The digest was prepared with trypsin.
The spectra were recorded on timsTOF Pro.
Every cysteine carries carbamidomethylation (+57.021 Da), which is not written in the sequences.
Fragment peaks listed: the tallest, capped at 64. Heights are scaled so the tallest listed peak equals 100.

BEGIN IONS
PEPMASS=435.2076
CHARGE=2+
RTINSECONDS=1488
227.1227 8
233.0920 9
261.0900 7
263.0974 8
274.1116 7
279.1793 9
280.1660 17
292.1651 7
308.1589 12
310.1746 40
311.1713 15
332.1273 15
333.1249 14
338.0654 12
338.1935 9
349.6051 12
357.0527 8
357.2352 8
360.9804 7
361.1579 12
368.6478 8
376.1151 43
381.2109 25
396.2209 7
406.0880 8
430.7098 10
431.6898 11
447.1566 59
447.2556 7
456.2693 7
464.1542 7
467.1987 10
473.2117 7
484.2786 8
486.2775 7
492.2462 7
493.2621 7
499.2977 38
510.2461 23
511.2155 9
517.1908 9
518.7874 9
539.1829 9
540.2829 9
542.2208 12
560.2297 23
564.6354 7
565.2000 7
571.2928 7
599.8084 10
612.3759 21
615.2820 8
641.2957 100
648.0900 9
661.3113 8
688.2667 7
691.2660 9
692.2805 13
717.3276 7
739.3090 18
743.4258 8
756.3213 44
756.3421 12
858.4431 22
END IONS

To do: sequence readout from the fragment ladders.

The precursor at m/z 435.2076, charge 2+, has a neutral mass of 868.401 Da.

Starting from water plus a proton (19.018), the y series reads from the C-terminus:
y2 310.1746: +291.1568 = a gap, perhaps K + Y
y3 381.2109: +71.0363 = A
y4 510.2461: +129.0352 = E
y5 641.2957: +131.0496 = M
y6 756.3213: +115.0256 = D
What is left from the last y ion to MH+: 113.09 = L/I

From these steps alone: LDMEA<gap 291.1568>. Read L as L or I.

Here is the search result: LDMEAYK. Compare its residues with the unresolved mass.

The gap of 291.1568 is YK, calculated 291.158.
The peptide's calculated mass is 868.400 Da.

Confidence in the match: 99%
Fragment annotation: 310.1746 y(2), 381.2109 y(3), 510.2461 y(4), 641.2957 y(5), 756.3213 y(6), 560.2297 b(5), 292.1651 y(2)-H2O, 492.2462 y(4)-H2O, 739.3090 y(6)-NH3, 542.2208 b(5)-H2O, 332.1273 MEA internal, 376.1151 DME internal